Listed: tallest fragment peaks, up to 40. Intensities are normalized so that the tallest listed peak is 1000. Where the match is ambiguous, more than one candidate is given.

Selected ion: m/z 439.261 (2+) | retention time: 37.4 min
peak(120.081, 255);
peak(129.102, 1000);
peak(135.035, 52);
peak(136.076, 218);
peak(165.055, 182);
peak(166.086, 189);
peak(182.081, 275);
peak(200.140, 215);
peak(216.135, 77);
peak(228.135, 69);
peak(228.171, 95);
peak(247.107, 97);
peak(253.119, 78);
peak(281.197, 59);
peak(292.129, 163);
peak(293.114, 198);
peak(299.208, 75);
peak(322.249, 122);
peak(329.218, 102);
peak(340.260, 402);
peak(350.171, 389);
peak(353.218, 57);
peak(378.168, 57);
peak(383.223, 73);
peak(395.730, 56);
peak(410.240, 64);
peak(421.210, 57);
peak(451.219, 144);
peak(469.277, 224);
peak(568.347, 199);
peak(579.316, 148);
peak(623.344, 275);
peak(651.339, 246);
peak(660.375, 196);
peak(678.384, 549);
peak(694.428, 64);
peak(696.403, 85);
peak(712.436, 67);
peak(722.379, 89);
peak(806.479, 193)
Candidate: AKVKTPSF
Match confidence: 0.99
Molecular formula: C41H68N10O11 | Theoretical neutral mass: 876.5069 Da | Protein match: Neuroblast differentiation-associated protein AHNAK (AHNAK, Q09666) | Protein positions: 5180-5187 | Species: Homo sapiens
Annotated peaks: immonium F at 120.081; y1 at 166.086; b2 at 200.140; y2 at 253.119; b3-H2O at 281.197; b3 at 299.208; int. VKT at 329.218; y3 at 350.171; y4 at 451.219; y5 at 579.316; y6-H2O at 660.375; y6 at 678.384; b7-H2O at 694.428; b7 at 712.436; y7 at 806.479

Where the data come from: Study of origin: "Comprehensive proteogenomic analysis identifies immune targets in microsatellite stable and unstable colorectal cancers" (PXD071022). Sampled organism(s): Homo sapiens. Recorded for this sample: material: primary tumor tissue (colon); clinical group: colorectal adenocarcinoma; extract: HLA class I peptides (W6/32 immunoprecipitation). The experiment did not involve protease digestion of the sample. The mass spectrometer used for acquisition was Orbitrap Ascend.